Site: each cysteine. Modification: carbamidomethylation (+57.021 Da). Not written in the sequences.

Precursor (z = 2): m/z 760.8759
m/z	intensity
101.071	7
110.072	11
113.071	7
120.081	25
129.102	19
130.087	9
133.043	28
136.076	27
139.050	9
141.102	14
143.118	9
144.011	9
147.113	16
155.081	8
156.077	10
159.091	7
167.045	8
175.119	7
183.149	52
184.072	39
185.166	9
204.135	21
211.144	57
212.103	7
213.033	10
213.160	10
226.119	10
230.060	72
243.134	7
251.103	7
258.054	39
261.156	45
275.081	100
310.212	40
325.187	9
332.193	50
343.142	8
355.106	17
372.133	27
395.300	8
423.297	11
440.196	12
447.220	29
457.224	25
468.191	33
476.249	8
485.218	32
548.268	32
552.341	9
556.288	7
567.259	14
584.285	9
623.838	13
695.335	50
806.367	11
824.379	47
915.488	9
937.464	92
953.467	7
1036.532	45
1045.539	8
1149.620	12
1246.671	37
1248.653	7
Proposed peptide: no confident match
Measured neutral mass: 1519.737 Da

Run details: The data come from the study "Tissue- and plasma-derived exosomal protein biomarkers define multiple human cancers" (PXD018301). Species in the dataset: Homo sapiens and Mus musculus. Sample conditions: strain: AsPC-1 (pancreatic cancer cell line); material: exosomes from cell culture supernatant; extract: sequential ultracentrifugation, tryptic digest. Peptides were generated by digestion with trypsin. Fragmented by HCD.